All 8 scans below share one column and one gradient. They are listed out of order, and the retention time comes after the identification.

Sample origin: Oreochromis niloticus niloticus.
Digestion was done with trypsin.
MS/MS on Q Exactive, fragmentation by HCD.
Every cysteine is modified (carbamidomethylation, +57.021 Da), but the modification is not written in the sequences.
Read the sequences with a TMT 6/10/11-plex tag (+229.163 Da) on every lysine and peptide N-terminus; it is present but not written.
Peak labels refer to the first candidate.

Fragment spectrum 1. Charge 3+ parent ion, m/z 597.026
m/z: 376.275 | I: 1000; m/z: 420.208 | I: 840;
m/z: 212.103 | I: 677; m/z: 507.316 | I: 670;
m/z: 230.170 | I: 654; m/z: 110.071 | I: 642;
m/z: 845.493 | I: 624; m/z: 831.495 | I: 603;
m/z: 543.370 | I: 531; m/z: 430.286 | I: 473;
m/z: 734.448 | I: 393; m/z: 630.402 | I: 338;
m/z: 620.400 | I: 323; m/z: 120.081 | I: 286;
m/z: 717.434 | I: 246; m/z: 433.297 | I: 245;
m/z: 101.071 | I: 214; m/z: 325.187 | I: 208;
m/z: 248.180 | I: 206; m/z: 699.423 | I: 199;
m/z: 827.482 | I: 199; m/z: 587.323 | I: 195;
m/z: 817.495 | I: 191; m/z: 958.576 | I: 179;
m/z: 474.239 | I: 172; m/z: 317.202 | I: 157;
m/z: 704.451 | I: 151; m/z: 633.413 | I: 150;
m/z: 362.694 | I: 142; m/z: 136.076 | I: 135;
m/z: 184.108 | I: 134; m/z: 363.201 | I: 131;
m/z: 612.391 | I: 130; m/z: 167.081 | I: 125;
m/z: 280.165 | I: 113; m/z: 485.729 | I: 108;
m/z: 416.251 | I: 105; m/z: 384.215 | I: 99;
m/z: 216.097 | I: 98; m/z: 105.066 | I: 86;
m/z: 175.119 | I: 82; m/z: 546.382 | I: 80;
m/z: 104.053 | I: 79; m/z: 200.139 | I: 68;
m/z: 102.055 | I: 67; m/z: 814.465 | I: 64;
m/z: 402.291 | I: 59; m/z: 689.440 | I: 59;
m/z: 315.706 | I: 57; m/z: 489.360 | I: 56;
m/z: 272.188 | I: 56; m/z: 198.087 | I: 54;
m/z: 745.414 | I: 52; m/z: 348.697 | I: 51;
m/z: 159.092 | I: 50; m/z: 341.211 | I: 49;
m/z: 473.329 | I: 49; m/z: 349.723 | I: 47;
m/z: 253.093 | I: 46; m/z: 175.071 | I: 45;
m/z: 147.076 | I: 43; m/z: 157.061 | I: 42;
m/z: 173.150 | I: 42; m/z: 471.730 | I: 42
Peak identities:
y1	376.275
y2	507.316
y3	620.400
y4	734.448
y5	831.495
y5++	416.251
b1	317.202
b2	430.286
b3	543.370
b4	630.402
b5	717.434
b6	845.493
b7	958.576
y5-NH3	814.465
b4-H2O	612.391
b5-H2O	699.423
b6-H2O	827.482
a2	402.291
a5	689.440
a6	817.495
internal SS-CO	147.076
internal SS-H2O	157.061
internal SS	175.071
internal PN-CO	184.108
internal SQ-H2O	198.087
internal PN	212.103
internal SQ	216.097
internal LPN	325.187
immonium Q	101.071
immonium M	104.053
intact tag	230.170
Suggested sequence: SLLSSQLPNLMK [almost certain, 99%]
RT: 76.9 min

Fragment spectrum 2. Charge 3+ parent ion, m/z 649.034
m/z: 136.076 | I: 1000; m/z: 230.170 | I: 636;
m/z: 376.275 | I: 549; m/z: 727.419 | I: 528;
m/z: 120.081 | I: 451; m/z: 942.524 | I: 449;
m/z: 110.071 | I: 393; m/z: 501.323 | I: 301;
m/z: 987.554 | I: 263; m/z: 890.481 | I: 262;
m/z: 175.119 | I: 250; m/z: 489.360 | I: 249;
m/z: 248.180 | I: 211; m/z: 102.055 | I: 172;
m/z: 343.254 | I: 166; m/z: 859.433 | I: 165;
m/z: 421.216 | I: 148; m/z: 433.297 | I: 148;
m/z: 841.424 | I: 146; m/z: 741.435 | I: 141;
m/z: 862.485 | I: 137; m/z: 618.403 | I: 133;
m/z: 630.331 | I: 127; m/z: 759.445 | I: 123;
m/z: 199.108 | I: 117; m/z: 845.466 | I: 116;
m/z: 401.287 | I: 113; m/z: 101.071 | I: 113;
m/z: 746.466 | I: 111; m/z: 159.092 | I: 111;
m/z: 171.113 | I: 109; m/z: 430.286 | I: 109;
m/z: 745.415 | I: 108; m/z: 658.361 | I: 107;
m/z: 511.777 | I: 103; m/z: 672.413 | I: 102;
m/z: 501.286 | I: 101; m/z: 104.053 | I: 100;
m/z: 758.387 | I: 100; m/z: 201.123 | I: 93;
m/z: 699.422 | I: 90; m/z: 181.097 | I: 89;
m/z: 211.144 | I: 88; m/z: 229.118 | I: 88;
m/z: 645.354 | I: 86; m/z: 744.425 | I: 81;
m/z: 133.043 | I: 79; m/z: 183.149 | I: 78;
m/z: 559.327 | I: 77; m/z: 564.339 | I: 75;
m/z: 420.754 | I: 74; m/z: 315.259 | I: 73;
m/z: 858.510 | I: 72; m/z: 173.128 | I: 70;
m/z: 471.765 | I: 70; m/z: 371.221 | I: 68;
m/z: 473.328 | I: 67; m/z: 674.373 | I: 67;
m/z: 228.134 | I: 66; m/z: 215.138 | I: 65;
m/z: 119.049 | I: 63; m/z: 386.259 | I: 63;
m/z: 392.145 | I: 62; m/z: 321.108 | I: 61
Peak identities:
y1	175.119
y3	401.287
y5	645.354
y6	744.425
y7	845.466
y8	942.524
y8++	471.765
b1	343.254
b2	430.286
b3	501.323
b5	727.419
b6	890.481
a1	315.259
a3	473.328
a5	699.422
a6	862.485
immonium E	102.055
immonium Y	136.076
intact tag	230.170
Suggested sequence: ISAPEYIPTVEDILR [almost certain, 99%]
RT: 87.0 min

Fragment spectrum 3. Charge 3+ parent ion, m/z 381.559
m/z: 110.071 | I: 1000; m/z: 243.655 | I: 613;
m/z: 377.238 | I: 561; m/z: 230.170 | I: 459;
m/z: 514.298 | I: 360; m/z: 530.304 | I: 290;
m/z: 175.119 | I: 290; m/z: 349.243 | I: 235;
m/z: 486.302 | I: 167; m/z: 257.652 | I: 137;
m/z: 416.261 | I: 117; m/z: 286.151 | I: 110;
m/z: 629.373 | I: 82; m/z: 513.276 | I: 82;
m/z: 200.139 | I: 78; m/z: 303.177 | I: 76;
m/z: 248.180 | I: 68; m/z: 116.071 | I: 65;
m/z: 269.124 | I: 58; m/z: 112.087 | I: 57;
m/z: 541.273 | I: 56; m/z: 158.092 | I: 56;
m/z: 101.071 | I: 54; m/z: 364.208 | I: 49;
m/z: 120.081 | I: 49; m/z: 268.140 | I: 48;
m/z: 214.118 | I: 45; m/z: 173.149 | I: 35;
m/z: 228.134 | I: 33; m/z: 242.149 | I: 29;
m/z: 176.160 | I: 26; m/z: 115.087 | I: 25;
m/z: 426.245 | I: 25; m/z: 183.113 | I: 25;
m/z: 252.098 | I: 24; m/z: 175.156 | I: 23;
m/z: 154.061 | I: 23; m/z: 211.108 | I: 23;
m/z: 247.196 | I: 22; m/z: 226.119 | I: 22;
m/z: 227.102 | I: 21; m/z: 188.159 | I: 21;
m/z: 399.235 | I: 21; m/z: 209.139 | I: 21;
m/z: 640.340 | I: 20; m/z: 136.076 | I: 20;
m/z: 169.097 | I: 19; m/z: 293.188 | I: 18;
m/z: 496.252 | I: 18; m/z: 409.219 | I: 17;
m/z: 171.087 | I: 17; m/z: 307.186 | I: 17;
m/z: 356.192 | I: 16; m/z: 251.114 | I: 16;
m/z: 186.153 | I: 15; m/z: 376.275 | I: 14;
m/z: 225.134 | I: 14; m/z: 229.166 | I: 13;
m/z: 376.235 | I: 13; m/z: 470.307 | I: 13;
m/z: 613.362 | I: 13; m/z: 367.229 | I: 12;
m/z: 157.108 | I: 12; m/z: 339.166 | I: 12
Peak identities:
y1	175.119
y2	303.177
y3	416.261
y4	530.304
y5	629.373
b1	377.238
b2	514.298
b2++	257.652
b3	613.362
b3++	307.186
b4++	364.208
y1-H2O	157.108
y1-NH3	158.092
y2-NH3	286.151
y3-NH3	399.235
y4-NH3	513.276
a1	349.243
a2	486.302
internal NL-CO	200.139
internal VN	214.118
internal NL	228.134
internal LQ	242.149
internal NLQ	356.192
immonium Q	101.071
immonium H	110.071
immonium R-NH3	112.087
immonium F	120.081
intact tag	230.170
Suggested sequence: FHVNLQR [almost certain, 99%]
RT: 35.1 min

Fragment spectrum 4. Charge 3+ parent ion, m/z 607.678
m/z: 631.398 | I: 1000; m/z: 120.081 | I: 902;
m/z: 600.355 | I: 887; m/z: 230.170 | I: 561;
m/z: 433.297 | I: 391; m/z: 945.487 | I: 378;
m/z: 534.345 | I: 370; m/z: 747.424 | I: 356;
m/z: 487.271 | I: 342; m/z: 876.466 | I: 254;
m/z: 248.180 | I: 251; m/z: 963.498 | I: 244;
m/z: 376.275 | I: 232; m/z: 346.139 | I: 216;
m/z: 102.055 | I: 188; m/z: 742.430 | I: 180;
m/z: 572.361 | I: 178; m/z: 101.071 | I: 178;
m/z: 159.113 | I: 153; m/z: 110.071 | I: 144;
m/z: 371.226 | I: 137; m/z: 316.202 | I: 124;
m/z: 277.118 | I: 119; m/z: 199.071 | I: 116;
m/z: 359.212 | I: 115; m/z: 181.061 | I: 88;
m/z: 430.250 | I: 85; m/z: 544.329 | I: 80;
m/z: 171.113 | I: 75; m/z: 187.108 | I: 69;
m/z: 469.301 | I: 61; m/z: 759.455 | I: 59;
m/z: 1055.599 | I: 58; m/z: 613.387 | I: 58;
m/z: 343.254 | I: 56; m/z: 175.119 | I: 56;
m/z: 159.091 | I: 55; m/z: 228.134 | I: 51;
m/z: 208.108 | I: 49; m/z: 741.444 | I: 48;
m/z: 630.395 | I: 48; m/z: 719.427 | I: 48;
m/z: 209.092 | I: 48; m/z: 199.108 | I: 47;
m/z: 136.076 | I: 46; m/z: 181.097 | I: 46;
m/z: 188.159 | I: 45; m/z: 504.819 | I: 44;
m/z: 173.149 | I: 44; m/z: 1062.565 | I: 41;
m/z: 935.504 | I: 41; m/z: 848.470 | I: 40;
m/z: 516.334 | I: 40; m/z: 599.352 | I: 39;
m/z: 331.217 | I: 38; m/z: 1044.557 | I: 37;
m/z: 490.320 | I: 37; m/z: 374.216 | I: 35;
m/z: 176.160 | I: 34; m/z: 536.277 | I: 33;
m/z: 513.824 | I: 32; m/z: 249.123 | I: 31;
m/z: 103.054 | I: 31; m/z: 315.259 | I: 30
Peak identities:
y1	376.275
y2	433.297
y3	534.345
y4	631.398
y4++	316.202
y5	759.455
b1	359.212
b2	430.250
b3	487.271
b4	600.355
b5	747.424
b6	876.466
b7	963.498
b8	1062.565
y3-H2O	516.334
y4-H2O	613.387
y5-H2O	741.444
y5-NH3	742.430
y5-H2O++	371.226
b7-H2O	945.487
b8-H2O	1044.557
a1	331.217
a4	572.361
a5	719.427
a6	848.470
a7	935.504
internal SV-CO	159.113
internal GI	171.113
internal PT-H2O	181.097
internal SV	187.108
internal PT	199.108
internal VQ	228.134
internal FE-CO	249.123
internal FE	277.118
immonium Q	101.071
immonium E	102.055
immonium F	120.081
intact tag	230.170
Suggested sequence: EAGIFESVQPTGK [almost certain, 99%]
RT: 58.2 min

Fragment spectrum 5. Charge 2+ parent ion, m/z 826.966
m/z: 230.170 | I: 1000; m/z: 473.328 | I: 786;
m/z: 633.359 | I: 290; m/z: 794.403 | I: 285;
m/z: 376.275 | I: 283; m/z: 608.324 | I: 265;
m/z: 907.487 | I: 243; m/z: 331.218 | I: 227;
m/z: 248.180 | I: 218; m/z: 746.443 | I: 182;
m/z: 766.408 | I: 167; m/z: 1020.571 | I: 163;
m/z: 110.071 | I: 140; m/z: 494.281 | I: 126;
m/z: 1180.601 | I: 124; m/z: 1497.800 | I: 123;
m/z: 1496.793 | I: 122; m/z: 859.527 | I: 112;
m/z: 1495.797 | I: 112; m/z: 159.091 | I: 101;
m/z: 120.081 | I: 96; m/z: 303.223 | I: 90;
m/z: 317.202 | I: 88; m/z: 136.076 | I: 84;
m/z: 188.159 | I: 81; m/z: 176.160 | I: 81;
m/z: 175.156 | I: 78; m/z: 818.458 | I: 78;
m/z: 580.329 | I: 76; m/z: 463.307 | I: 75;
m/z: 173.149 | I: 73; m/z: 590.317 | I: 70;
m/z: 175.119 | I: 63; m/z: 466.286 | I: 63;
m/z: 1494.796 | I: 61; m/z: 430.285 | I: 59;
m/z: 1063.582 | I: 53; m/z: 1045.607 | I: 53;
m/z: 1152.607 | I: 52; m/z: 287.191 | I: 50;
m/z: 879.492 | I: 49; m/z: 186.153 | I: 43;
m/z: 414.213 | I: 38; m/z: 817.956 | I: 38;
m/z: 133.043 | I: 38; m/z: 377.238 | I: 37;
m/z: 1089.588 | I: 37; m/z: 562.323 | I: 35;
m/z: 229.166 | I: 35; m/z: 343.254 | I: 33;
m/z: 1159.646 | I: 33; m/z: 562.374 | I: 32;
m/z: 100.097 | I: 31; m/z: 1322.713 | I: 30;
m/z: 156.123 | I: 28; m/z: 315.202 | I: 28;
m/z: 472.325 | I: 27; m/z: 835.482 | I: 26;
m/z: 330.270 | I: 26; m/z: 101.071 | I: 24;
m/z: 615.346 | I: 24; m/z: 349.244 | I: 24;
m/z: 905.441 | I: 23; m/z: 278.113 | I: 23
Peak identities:
y1	376.275
y2	473.328
y3	633.359
y4	746.443
y5	859.527
y6	1045.607
y7	1159.646
y7++	580.329
y8	1322.713
b1	331.218
b2	494.281
b3	608.324
b4	794.403
b5	907.487
b6	1020.571
b7	1180.601
y3-H2O	615.346
b3-H2O	590.317
a1	303.223
a2	466.286
a4	766.408
a5	879.492
a7	1152.607
precursor-H2O++	817.956
precursor-NH3++	818.458
internal YN	278.113
internal NWL	414.213
immonium C(cam)	133.043
immonium Y	136.076
immonium W	159.091
intact tag	230.170
Suggested sequence: TYNWLLCPK [almost certain, 99%]
RT: 74.8 min

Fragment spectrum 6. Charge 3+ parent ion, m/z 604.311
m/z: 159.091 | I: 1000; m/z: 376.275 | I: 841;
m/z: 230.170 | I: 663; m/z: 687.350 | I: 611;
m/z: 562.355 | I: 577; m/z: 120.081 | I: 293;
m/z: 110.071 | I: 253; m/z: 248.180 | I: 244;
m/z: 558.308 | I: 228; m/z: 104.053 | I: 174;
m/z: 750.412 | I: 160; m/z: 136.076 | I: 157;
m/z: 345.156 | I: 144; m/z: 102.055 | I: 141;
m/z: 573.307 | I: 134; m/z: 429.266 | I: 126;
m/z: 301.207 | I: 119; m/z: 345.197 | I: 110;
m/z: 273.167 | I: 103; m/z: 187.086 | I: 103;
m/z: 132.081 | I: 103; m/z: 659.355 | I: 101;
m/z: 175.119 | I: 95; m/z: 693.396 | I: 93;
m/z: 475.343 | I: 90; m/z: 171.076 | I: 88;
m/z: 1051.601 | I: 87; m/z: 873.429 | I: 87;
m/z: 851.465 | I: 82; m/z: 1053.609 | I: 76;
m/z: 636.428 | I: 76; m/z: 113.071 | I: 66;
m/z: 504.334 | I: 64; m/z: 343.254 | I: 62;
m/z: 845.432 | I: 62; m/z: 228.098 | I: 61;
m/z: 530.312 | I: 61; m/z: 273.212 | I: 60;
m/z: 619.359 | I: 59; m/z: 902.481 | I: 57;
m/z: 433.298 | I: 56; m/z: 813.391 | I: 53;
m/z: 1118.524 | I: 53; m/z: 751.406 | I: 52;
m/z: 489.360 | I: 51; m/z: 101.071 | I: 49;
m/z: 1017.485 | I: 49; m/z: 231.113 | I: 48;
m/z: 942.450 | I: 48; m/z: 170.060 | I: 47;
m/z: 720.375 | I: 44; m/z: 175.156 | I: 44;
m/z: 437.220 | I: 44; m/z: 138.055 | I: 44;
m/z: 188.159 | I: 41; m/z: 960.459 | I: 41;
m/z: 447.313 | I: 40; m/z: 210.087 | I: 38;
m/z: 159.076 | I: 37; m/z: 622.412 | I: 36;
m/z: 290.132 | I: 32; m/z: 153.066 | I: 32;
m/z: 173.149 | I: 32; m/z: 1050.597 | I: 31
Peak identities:
y1	376.275
y2	562.355
y3	693.396
y4	750.412
y5	851.465
b1	301.207
b2	429.266
b3	558.308
b4	687.350
b5	873.429
b6	960.459
b8	1118.524
y2-NH3++	273.167
b6-H2O	942.450
a1	273.212
a3	530.312
a4	659.355
a5	845.432
internal TG	159.076
immonium Q	101.071
immonium E	102.055
immonium M	104.053
immonium W	159.091
intact tag	230.170
Suggested sequence: AQEEWSTGMWK [almost certain, 99%]
RT: 64.7 min

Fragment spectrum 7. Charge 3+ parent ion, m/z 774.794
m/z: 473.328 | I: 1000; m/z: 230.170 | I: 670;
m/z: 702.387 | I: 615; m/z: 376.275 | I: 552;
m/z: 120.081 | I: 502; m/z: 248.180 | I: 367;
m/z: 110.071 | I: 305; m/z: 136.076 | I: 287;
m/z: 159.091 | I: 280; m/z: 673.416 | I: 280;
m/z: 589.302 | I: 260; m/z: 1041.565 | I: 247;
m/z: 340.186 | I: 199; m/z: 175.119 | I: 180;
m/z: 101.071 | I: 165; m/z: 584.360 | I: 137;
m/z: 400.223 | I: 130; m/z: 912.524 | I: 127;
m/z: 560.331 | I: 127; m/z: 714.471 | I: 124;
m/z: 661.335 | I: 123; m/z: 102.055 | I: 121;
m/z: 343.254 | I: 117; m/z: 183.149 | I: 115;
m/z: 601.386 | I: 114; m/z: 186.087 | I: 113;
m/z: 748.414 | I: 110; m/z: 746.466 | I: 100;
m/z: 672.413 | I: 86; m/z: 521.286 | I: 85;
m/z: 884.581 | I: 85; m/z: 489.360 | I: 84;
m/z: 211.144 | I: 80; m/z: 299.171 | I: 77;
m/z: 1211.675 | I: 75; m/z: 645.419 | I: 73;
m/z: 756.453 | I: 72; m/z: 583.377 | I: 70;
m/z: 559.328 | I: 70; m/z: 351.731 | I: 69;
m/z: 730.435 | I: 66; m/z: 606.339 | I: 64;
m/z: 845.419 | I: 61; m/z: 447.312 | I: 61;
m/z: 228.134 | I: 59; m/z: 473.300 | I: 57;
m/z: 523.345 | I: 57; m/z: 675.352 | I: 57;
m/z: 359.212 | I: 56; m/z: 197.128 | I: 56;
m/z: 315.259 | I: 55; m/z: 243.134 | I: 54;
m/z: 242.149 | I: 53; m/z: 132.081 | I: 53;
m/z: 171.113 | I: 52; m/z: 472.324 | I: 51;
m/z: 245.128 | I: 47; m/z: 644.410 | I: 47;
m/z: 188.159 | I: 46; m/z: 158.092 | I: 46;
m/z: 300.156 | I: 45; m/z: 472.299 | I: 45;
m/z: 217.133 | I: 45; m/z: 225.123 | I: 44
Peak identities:
y1	376.275
y2	473.328
y3	601.386
y4	714.471
y6	884.581
b1	359.212
b3	589.302
b4	702.387
b6	912.524
b7	1041.565
b9	1211.675
y3-H2O	583.377
y3-NH3	584.360
internal QGL	299.171
internal ELG	300.156
internal EIP	340.186
immonium Q	101.071
immonium E	102.055
intact tag	230.170
Suggested sequence: ETEIPIELGVQGLLQPK [almost certain, 99%]
RT: 87.1 min

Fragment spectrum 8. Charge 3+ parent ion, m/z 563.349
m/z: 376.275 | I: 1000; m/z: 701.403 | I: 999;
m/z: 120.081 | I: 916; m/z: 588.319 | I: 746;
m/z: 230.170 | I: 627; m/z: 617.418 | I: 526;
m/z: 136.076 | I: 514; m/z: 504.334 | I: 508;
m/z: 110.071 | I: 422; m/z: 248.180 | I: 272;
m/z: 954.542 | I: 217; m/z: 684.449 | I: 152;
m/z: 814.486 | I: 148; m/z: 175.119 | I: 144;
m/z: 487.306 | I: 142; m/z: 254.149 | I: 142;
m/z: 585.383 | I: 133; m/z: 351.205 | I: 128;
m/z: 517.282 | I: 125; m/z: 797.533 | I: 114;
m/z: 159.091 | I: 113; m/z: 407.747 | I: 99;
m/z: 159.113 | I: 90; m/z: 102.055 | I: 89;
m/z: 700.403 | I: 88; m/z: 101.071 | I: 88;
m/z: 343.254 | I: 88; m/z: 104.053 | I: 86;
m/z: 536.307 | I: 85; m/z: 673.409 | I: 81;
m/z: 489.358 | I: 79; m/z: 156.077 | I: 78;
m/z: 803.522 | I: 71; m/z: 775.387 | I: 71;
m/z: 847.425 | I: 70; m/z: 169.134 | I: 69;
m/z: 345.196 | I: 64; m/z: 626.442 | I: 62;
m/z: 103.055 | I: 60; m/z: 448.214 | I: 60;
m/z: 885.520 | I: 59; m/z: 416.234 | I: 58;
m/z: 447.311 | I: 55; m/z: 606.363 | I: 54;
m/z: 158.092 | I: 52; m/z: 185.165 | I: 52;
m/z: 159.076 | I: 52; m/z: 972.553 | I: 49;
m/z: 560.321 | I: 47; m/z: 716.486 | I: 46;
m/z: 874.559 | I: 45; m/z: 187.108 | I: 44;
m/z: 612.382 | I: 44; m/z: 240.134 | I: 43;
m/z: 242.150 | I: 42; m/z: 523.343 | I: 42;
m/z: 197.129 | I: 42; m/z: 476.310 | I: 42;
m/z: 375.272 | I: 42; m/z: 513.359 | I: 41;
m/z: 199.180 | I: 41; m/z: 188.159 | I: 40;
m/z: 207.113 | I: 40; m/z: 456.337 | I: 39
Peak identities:
y1	376.275
y2	504.334
y3	617.418
y4	716.486
y5	803.522
y6	874.559
b1	345.196
b2	416.234
b3	517.282
b4	588.319
b5	701.403
b6	814.486
b7	885.520
b8	972.553
y2-NH3	487.306
b8-H2O	954.542
a4	560.321
a5	673.409
internal AS	159.076
internal SV-CO	159.113
internal SV	187.108
internal LQ	242.150
immonium Q	101.071
intact tag	230.170
Suggested sequence: DATALLASVLQK [almost certain, 99%]
RT: 87.2 min